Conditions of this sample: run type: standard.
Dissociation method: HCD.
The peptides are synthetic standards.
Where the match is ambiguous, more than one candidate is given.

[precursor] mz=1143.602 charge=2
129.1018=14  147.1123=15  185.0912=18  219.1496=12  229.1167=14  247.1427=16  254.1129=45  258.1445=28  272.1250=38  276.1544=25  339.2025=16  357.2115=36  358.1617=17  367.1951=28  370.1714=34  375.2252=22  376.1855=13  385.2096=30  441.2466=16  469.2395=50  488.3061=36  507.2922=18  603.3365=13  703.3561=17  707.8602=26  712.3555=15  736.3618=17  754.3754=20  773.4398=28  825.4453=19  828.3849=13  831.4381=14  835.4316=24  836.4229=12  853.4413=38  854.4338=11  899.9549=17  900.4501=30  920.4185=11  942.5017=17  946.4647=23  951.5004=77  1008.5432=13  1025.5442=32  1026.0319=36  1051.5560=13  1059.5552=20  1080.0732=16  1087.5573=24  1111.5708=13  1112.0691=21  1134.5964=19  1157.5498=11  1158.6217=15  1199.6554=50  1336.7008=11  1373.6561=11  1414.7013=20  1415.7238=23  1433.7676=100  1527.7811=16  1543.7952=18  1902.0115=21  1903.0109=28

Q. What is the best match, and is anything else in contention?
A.
1. PSSLPGSQVPHPTLDAVDLVEK | 0.99

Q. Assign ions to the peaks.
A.
129.1018,y1-H2O
147.1123,y1
185.0912,b2
229.1167,internal LD
254.1129,b3-H2O
258.1445,y2-H2O
272.1250,b3
276.1544,y2
357.2115,y3-H2O
367.1951,b4-H2O
370.1714,internal PGSQ
375.2252,y3
385.2096,b4
469.2395,internal PGSQV
488.3061,y4
603.3365,y5
736.3618,b8-H2O
754.3754,b8
773.4398,y7
825.4453,a9
835.4316,b9-H2O
836.4229,b9-NH3
853.4413,b9
899.9549,b18++
900.4501,b18++ iso1
942.5017,y18-H2O++
951.5004,y18++
1051.5560,y20++
1059.5552,a11
1087.5573,b11
1134.5964,parent-H2O++
1199.6554,y11
1336.7008,y12
1433.7676,y13
1902.0115,y18
1903.0109,y18 iso1

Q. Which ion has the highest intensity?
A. m/z 1433.7676 is labelled y13, which refers to the last 13 residues (PHPTLDAVDLVEK), charge 1+.

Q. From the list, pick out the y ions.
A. y1, y2, y3, y4, y5, y7, y11, y12, y13, y18 and y20.

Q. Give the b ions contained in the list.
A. b2, b3, b4, b8, b9, b11 and b18.

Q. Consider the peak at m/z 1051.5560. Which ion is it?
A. At m/z 1051.5560: y20++, corresponding to the last 20 residues (SLPGSQVPHPTLDAVDLVEK), charge 2+.